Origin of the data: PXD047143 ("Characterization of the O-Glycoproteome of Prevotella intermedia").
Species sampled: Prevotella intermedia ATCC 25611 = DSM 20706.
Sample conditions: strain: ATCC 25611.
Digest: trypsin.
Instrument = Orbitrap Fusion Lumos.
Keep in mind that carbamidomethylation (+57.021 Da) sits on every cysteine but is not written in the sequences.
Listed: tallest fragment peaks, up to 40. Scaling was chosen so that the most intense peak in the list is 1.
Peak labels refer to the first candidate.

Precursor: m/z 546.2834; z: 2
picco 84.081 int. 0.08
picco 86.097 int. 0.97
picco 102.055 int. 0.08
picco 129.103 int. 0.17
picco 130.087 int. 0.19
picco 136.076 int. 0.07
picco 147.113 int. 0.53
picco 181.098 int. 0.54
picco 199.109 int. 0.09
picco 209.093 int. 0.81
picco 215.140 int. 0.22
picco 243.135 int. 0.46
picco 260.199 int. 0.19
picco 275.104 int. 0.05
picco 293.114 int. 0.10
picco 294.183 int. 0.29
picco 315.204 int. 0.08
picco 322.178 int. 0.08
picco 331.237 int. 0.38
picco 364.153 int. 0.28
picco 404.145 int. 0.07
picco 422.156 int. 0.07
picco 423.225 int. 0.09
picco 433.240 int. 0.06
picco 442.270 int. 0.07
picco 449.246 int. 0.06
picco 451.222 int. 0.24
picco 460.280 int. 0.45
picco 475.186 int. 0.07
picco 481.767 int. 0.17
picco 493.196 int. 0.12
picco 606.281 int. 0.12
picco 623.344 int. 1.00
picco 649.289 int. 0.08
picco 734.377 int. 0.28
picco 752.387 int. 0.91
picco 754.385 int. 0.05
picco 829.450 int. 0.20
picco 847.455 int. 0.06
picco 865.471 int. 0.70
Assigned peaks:
147.113 → y1 +K
260.199 → y2 +I
331.237 → y3 +A
460.280 → y4 +E
623.344 → y5 +Y
752.387 → y6 +E
865.471 → y7 +L
433.240 → y7++
481.767 → y8++ +P
129.103 → y1-H2O
130.087 → y1-NH3
442.270 → y4-H2O
734.377 → y6-H2O
847.455 → y7-H2O
209.093 → b2-H2O
322.178 → b3-H2O
451.222 → b4-H2O
102.055 → a1
199.109 → a2
215.140 → int(LE-CO)
243.135 → int(LE)
275.104 → int(EY-H2O)
293.114 → int(EY)
364.153 → int(YEA)
404.145 → int(EYE-H2O)
422.156 → int(EYE)
493.196 → int(EYEA)
84.081 → K-NH3 immonium
86.097 → L/I immonium
136.076 → Y immonium
Possible identities:
1. EPLEYEAIK [confident, 99%]
Theoretical neutral mass: 1090.5546 Da; Share of listed intensity explained: 85%; Cleavages seen: 8 of 8; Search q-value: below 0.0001; Protein's organism: Prevotella intermedia; Measured neutral mass: 1090.552 Da; Order taken from the database: none